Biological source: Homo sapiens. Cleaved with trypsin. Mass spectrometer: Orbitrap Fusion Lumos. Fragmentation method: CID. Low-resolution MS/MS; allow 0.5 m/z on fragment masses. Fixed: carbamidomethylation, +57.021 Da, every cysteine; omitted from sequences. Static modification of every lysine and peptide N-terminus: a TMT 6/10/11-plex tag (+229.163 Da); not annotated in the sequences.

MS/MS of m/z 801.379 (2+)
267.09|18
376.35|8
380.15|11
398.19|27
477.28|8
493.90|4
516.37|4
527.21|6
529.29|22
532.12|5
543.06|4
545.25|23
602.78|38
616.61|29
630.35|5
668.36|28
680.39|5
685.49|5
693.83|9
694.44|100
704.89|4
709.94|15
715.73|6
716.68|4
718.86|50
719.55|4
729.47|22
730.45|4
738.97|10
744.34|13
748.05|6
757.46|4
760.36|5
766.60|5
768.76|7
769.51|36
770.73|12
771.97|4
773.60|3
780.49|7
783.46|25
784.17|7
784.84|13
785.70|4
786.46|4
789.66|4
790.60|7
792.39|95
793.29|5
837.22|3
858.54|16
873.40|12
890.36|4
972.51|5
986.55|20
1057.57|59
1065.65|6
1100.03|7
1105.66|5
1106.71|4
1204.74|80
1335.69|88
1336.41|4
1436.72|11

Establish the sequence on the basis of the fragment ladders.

In neutral form, the 2+ precursor at m/z 801.379 has a mass of 1600.743 Da.

With water plus a proton (19.018) as the starting point, the y ladder from the C-terminus reads:
y2 267.09: +248.07 = tentatively F + T, or M(+15.99) + T, order unknown
y3 398.19: +131.10 = M
y4 545.25: +147.06 = F
y6 744.34: +199.09 = tentatively A + Q, order unknown
y7 873.40: +129.06 = E
y8 972.51: +99.11 = V
Gap between the last y ion and the whole peptide (MH+): 629.24 = residues not identified by this step

For the b series, read from the N-terminus and start from a proton (1.007):
b 516.37: +515.36 = residues not identified by this step
b 630.35: +113.98 = N
b 729.47: +99.12 = V
b 858.54: +129.07 = E
b 986.55: +128.01 = Q
b 1057.57: +71.02 = A
b 1204.74: +147.17 = F
b 1335.69: +130.95 = M
b 1436.72: +101.03 = T
Gap from the last b ion to MH+ - H2O: 147.02 = a gap consistent with F, or M(+15.99)

Partial sequence: <515.36>NVEQAFMT<147.02>.

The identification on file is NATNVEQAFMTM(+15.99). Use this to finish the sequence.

Gap 515.36 -> (+229.16)-NAT (515.291)
Gap 147.02 -> M(+15.99) (147.035)
Total: 1600.743 Da calculated, 1600.743 Da from the precursor.

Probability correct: 99%
Peak assignments: y2 267.09, y3-H2O 380.15, y3 398.19, b3 516.37, y4-H2O 527.21, y4 545.25, b4 630.35, b5 729.47, b5 isotope 730.45, y6 744.34, p-H2O 2+ 792.39, b6 858.54, y7 873.40, y8 972.51, b7 986.55, b8 1057.57, b9 1204.74, b10 1335.69, b11 1436.72